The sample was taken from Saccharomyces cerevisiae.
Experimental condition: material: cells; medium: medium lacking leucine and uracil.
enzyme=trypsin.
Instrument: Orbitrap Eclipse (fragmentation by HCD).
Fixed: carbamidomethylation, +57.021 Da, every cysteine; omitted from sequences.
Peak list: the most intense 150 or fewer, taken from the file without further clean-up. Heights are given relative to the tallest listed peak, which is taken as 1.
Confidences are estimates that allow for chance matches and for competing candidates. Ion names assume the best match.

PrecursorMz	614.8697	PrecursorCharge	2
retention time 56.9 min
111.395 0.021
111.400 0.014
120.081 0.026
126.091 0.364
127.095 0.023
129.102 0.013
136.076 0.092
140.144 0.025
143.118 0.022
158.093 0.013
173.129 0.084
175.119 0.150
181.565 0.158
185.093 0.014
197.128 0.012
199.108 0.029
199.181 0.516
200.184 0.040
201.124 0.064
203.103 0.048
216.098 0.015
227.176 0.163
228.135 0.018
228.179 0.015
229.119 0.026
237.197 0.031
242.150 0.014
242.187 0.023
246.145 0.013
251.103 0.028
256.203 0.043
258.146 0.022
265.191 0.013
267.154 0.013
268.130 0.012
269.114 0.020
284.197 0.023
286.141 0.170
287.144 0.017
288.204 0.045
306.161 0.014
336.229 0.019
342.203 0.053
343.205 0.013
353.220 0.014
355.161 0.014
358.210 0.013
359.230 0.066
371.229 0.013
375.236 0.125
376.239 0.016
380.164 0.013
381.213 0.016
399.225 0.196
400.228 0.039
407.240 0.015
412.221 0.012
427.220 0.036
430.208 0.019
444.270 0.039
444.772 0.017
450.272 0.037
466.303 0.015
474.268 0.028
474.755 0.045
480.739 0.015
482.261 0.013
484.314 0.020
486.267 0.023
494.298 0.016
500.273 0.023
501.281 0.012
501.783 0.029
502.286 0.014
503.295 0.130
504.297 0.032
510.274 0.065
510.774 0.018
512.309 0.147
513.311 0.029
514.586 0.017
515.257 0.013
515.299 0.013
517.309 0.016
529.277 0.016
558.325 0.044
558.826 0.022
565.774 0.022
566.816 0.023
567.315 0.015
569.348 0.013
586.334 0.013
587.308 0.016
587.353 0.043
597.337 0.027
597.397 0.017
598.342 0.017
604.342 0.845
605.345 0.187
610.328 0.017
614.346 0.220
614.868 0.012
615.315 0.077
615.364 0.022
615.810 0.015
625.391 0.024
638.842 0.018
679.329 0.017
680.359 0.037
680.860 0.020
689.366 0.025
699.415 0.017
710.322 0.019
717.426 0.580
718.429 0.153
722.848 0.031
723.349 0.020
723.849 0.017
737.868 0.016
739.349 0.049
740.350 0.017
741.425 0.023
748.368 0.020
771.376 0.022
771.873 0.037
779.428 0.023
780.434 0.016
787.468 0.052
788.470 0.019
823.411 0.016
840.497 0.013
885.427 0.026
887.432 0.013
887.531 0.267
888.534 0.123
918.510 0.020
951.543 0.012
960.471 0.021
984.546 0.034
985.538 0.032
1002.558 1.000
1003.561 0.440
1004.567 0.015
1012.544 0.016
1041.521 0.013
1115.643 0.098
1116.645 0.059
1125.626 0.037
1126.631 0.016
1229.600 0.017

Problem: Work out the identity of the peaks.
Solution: y1 175.12 | y2 288.20 | y3 375.24 | y4 503.30 | y5 604.34 | y6 717.43 | y7 887.53 | y7(2+) 444.27 | y8 1002.56 | y8(2+) 501.78 | y9 1115.64 | y9(2+) 558.33 | b2 227.18 | b3 342.20 | b4 512.31 | b5 625.39 | y1-NH3 158.09 | y3-NH3 358.21 | y4-NH3 486.27 | y5-H2O 586.33 | y6-H2O 699.42 | y8-H2O 984.55 | b4-H2O 494.30 | a2 199.18 | a4 484.31 | a5 597.40 | precursor(2+) 614.87 | SI-CO internal 173.13 | SI internal 201.12 | QS internal 216.10 | LD internal 229.12 | K(+42.01)I-CO internal 256.20 | DK(+42.01)-CO internal 258.15 | K(+42.01)I internal 284.20 | DK(+42.01) internal 286.14 | LDK(+42.01) internal 399.23 | DK(+42.01)IT internal 500.27 | imm K(ac)-NH3 126.09 | imm K(ac) 143.12 | imm K(ac)-NH3 M+1 127.10 | a2 M+1 200.18 | b2 M+1 228.18 | DK(+42.01) internal M+1 287.14 | b3 M+1 343.21 | y3 M+1 376.24 | LDK(+42.01) internal M+1 400.23 | y7(2+) M+1 444.77 | DK(+42.01)IT internal M+1 501.28 | y8(2+) M+1 502.29 | y4 M+1 504.30 | b4 M+1 513.31 | y9(2+) M+1 558.83 | y5 M+1 605.35 | y6 M+1 718.43 | y7 M+1 888.53 | y8 M+1 1003.56 | y8 M+2 1004.57 | y9 M+1 1116.65

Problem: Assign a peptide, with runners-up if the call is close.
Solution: LLDK(+42.01)ITQSIR
Confidence: high

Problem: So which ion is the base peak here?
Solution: That's y8 at m/z 1002.558, in other words the last 8 residues (DKITQSIR), charge 1+.